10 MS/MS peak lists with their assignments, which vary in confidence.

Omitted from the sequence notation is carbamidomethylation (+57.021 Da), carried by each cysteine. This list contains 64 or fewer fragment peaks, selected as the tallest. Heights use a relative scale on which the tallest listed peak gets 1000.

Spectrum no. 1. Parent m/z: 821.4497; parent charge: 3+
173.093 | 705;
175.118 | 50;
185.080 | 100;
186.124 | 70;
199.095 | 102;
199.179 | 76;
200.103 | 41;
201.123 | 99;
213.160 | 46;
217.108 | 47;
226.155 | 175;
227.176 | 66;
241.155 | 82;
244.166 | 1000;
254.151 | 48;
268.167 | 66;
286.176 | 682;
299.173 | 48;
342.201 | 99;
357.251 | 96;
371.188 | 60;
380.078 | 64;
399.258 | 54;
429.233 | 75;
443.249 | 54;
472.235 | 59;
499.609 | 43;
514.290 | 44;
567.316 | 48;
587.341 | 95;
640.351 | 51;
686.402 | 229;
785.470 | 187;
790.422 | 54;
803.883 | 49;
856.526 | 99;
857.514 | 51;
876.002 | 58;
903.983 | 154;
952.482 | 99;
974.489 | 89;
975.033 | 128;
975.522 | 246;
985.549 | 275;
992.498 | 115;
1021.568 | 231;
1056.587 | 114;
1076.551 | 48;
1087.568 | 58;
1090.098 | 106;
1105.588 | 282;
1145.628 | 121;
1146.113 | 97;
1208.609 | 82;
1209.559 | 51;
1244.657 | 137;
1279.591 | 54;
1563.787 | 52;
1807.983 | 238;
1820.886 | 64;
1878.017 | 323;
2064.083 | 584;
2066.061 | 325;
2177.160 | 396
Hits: no reliable match

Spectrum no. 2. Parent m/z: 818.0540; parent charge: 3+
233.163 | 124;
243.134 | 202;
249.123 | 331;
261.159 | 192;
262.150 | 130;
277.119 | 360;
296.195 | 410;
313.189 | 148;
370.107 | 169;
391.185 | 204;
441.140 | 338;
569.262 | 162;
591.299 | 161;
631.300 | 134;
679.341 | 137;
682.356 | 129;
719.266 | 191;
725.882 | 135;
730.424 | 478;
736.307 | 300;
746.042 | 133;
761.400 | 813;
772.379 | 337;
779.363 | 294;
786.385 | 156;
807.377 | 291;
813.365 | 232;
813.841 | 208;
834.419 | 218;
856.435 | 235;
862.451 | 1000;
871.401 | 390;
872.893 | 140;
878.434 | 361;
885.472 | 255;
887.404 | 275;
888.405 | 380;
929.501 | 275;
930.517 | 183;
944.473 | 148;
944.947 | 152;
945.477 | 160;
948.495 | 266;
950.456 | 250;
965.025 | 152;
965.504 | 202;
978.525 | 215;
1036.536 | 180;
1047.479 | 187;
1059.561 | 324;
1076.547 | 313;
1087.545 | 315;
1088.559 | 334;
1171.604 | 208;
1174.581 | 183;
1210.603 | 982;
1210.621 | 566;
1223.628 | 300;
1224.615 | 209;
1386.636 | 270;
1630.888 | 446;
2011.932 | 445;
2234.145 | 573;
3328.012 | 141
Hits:
1. CNFTNVVETYFDVTGLTVDEK via the M+1 peak (prob. 90%)
Matched intensity: 15%; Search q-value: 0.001
Fragment ions: 391.185 = y(3)+ | 591.299 = y(5)+ | 736.307 = b(6)+ | 761.400 = y(7)+ | 862.451 = y(8)+ | 1076.547 = y(10)+

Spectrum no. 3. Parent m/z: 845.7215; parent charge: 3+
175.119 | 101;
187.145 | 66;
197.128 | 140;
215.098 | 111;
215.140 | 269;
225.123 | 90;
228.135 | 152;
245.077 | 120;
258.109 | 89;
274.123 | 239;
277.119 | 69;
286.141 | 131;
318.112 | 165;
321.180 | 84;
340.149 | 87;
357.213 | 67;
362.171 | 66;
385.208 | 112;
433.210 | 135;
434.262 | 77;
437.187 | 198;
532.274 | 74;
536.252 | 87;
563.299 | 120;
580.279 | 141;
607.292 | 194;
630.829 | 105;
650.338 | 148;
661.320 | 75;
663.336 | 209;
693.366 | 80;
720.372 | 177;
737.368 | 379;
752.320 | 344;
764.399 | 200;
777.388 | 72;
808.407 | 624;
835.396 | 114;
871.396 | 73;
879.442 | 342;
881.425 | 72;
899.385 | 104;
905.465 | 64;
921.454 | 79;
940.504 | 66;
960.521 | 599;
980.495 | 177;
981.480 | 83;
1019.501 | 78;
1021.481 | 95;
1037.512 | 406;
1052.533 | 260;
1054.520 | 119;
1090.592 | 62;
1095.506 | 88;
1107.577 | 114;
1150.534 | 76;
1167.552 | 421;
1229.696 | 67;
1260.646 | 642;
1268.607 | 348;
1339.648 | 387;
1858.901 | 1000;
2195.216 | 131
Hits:
1. ELDEDSEYTLATDFEIGHFFR via the M+1 peak (prob. 90%)
Matched intensity: 21%; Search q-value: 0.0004
Fragment ions: 175.119 = y(1)+ | 215.140 = a(2)+ | 225.123 = b(2)-H2O+ | 340.149 = b(3)-H2O+ | 661.320 = y(11)-H2O++ | 663.336 = y(5)+ | 777.388 = y(13)++ | 905.465 = y(7)+ | 1052.533 = y(8)+ | 1150.534 = y(9)-NH3+ | 1167.552 = y(9)+ | 1268.607 = y(10)+ | 1339.648 = y(11)+

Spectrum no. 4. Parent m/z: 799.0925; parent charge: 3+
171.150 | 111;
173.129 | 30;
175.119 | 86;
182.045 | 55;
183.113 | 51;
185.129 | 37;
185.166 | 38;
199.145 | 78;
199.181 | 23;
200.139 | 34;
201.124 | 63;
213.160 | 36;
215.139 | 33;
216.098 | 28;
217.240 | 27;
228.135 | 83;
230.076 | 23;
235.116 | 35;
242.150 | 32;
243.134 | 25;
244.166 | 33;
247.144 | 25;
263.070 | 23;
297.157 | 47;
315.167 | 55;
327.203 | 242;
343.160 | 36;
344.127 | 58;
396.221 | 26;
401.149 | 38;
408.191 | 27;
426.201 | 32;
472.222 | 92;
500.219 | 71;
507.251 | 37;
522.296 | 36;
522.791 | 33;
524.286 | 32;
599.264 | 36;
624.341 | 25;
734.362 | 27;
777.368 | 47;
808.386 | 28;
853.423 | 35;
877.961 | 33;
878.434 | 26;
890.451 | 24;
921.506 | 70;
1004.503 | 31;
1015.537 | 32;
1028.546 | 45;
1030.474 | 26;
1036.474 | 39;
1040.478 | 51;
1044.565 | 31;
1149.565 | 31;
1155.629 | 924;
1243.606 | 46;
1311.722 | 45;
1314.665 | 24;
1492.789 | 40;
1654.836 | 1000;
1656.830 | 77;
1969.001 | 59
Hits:
1. VVQVNTVPMDGVPHSFAVQTLR via the M+1 peak (prob. 90%)
Matched intensity: 67%; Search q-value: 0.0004
Fragment ions: 171.150 = a(2)+ | 173.129 = TV-CO internal | 175.119 = y(1)+ | 183.113 = TV-H2O internal | 199.145 = b(2)+ | 200.139 = VQ-CO internal | 201.124 = TV internal | 215.139 = TL internal | 216.098 = NT internal | 228.135 = VQ internal | 297.157 = VNT-H2O internal | 315.167 = VNT internal | 327.203 = b(3)+ | 344.127 = PMD internal | 401.149 = PMDG internal | 500.219 = PMDGV internal | 624.341 = b(6)-NH3+ | 1155.629 = y(10)+ | 1311.722 = y(12)+ | 1654.836 = y(15)+ | 1969.001 = y(18)+

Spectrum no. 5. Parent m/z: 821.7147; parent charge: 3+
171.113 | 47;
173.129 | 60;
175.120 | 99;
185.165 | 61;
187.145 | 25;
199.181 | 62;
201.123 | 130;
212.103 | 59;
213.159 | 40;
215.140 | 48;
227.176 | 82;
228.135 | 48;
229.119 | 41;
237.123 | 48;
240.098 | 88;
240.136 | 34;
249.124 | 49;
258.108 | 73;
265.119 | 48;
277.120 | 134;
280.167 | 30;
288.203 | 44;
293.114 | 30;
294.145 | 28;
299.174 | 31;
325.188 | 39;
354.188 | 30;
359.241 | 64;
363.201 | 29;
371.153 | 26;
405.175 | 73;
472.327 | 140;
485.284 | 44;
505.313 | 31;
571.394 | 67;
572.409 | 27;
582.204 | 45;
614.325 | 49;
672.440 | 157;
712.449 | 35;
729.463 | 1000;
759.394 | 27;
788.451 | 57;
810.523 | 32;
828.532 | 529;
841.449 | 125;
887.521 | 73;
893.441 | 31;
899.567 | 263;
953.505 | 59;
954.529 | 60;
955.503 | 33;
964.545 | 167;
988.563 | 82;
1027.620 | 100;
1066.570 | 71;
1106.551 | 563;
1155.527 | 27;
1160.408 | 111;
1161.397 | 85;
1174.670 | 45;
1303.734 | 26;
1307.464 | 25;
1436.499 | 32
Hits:
1. YTSDDN(deam)GNYEFEQAVGTVLALR (prob. 75%)
2. YTSDDNGN(deam)YEFEQAVGTVLALR (prob. 20%)
The site of the modification is ambiguous.
Fragment ions under the best match: 171.113 = AV internal | 173.129 = TV-CO internal | 175.120 = y(1)+ | 185.165 = VL-CO internal | 201.123 = TV internal | 213.159 = VL internal | 228.135 = AVG internal | 237.123 = a(2)+ | 240.098 = EQ-H2O internal | 249.124 = EF-CO internal | 258.108 = EQ internal | 265.119 = b(2)+ | 277.120 = EF internal | 288.203 = y(2)+ | 293.114 = YE internal | 299.174 = QAV internal | 359.241 = y(3)+ | 405.175 = FEQ internal | 472.327 = y(4)+ | 505.313 = y(10)-H2O++ | 571.394 = y(5)+ | 582.204 = b(5)+ | 672.440 = y(6)+ | 729.463 = y(7)+ | 810.523 = y(8)-H2O+ | 828.532 = y(8)+ | 899.567 = y(9)+ | 1027.620 = y(10)+ | 1160.408 = b(10)+ | 1303.734 = y(12)+ | 1307.464 = b(11)+ | 1436.499 = b(12)+

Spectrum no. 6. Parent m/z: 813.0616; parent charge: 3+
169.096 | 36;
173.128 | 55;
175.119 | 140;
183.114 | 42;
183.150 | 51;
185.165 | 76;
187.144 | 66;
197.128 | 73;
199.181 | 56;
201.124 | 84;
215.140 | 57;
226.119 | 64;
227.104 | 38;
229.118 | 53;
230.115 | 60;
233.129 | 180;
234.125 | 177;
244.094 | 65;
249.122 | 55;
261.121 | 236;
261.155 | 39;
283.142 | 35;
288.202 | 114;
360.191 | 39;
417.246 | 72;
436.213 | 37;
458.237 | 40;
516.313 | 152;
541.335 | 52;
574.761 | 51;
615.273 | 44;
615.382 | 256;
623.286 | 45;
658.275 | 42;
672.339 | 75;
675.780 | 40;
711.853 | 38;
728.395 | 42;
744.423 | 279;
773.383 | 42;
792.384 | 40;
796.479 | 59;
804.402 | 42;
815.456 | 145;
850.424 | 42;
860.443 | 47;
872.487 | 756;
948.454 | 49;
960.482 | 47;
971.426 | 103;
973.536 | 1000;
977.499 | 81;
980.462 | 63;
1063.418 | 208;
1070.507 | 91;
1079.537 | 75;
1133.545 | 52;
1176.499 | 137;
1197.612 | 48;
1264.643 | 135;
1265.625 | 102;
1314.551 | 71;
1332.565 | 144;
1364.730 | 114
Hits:
1. NFYNEHEEISSLTGAEVVELR via the M+1 peak (prob. 99%)
Matched intensity: 62%; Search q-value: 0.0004
Fragment ions: 173.128 = IS-CO internal | 175.119 = y(1)+ | 183.114 = IS-H2O internal | 187.144 = LT-CO internal | 197.128 = LT-H2O internal | 201.124 = IS internal | 215.140 = LT internal | 229.118 = EV internal | 230.115 = TGA internal | 234.125 = a(2)+ | 244.094 = NE internal | 288.202 = y(2)+ | 417.246 = y(3)+ | 516.313 = y(4)+ | 615.382 = y(5)+ | 675.780 = b(11)++ | 744.423 = y(6)+ | 815.456 = y(7)+ | 872.487 = y(8)+ | 973.536 = y(9)+ | 1063.418 = b(8)+ | 1079.537 = y(19)-NH3++ | 1176.499 = b(9)+ | 1332.565 = b(11)-H2O+

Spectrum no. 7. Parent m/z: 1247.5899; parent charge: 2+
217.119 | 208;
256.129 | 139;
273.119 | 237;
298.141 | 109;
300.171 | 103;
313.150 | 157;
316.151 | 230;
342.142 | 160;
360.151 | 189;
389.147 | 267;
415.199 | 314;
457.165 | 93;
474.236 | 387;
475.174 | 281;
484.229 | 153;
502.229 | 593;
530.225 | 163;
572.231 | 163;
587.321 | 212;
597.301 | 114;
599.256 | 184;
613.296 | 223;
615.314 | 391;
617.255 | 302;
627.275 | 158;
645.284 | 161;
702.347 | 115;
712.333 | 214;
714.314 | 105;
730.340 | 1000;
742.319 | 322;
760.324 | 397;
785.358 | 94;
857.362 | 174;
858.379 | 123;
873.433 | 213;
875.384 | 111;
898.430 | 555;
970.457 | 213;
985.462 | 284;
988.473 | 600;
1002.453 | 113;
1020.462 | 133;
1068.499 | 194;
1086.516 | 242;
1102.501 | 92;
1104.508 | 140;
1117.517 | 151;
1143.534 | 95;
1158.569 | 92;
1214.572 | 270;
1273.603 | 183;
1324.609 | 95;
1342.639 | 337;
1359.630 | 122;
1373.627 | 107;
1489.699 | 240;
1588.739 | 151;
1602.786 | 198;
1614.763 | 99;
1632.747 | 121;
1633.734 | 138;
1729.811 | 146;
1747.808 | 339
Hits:
1. GDSGVKGEPGSAGPQGPPGPSGEEGKR via the M+3 peak (prob. 25%)
2. GDSGVKGEPGSAGPQ(deam)GPPGPSGEEGKR via the M+2 peak (prob. 10%)
The extra dalton could be deamidation or an isotope peak.
Fragment ions under the best match: 712.333 = b(8)-H2O+ | 730.340 = b(8)+ | 898.430 = y(9)-H2O+ | 1324.609 = b(15)+ | 1614.763 = b(19)-H2O+ | 1632.747 = b(19)+ | 1729.811 = b(20)+

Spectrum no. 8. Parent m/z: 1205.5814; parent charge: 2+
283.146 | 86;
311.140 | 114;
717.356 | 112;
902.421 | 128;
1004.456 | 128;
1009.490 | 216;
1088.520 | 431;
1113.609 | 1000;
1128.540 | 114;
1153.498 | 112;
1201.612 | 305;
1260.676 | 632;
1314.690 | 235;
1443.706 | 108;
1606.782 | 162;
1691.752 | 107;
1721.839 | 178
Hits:
1. VNVM(ox)DLDYELLEELDNIAER via the M+1 peak (prob. 90%)
Matched intensity: 40%; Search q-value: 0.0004
Fragment ions: 717.356 = y(6)+ | 902.421 = b(8)-CH4SO+ | 1088.520 = y(9)+ | 1201.612 = y(10)+ | 1314.690 = y(11)+ | 1443.706 = y(12)+ | 1606.782 = y(13)+ | 1721.839 = y(14)+

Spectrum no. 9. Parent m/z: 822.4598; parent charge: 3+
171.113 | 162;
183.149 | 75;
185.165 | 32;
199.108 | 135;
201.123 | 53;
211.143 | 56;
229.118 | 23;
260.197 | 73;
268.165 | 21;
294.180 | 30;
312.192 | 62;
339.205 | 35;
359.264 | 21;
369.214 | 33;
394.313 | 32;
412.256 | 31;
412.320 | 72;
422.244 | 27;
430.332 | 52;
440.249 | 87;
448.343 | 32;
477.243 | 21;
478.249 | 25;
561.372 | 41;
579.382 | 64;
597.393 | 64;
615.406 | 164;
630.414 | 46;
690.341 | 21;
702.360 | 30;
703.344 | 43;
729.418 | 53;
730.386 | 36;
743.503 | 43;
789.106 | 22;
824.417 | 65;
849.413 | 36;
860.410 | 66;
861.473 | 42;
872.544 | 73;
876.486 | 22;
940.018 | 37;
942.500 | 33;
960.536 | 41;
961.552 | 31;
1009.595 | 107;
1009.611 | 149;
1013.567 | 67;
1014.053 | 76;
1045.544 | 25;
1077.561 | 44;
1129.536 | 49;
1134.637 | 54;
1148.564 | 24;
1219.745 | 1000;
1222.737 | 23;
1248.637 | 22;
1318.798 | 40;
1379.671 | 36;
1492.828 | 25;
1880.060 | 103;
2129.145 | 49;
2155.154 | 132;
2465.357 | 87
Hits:
1. TPIGAFN(deam)GTLSSVPLHELGTLVIK (prob. 95%)
Precursor error: -0.1 ppm; Matched intensity: 60%; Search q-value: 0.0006
Fragment ions: 171.113 = a(2)+ | 183.149 = PI-CO internal | 199.108 = b(2)+ | 201.123 = LS internal | 211.143 = PI internal | 260.197 = y(2)+ | 268.165 = PIG internal | 294.180 = b(3)-H2O+ | 312.192 = b(3)+ | 339.205 = PIGA internal | 359.264 = y(3)+ | 369.214 = b(4)+ | 412.256 = a(5)+ | 422.244 = b(5)-H2O+ | 440.249 = b(5)+ | 477.243 = PLHE internal | 630.414 = y(6)+ | 702.360 = b(7)+ | 743.503 = y(7)+ | 860.410 = b(9)+ | 872.544 = y(8)+ | 940.018 = y(18)++ | 1009.611 = y(9)+ | 1013.567 = y(19)++ | 1045.544 = b(21)-NH3++ | 1129.536 = b(12)-H2O+ | 1219.745 = y(11)+ | 1318.798 = y(12)+ | 2465.357 = precursor+

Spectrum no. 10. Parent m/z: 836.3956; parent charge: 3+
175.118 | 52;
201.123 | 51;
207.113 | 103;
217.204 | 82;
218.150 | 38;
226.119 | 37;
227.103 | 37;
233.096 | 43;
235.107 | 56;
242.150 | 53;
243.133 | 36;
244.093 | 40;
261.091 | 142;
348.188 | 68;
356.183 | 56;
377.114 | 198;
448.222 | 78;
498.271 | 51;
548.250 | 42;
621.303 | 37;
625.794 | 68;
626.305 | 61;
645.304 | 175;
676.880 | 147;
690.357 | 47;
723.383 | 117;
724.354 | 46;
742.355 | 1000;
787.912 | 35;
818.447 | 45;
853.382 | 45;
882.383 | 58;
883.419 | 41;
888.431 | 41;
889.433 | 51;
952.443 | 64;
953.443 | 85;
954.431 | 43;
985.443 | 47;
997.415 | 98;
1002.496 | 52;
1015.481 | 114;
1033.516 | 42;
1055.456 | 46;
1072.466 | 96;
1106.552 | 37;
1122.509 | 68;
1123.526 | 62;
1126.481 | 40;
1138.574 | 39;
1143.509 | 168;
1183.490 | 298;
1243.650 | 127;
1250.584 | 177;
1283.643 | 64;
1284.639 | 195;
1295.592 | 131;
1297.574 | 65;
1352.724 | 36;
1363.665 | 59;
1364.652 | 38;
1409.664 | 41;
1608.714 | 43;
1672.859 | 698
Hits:
1. AYSSTIHSFQQIASNEPPPSGCK via the M+1 peak (prob. 90%)
Matched intensity: 33%; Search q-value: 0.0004
Fragment ions: 207.113 = a(2)+ | 235.107 = b(2)+ | 548.250 = y(5)+ | 625.794 = b(11)++ | 645.304 = y(6)+ | 742.355 = y(7)+ | 853.382 = y(8)-H2O+ | 985.443 = y(9)+ | 1055.456 = y(10)-NH3+ | 1072.466 = y(10)+ | 1126.481 = y(11)-NH3+ | 1143.509 = y(11)+ | 1250.584 = b(11)+ | 1363.665 = b(12)+

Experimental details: The sample was prepared from Danio rerio. Digestion of the proteins employed trypsin. Spectrometer: Q Exactive HF. These are deconvoluted peaks, so an ion of higher charge, the precursor included, can appear at its 1+ m/z.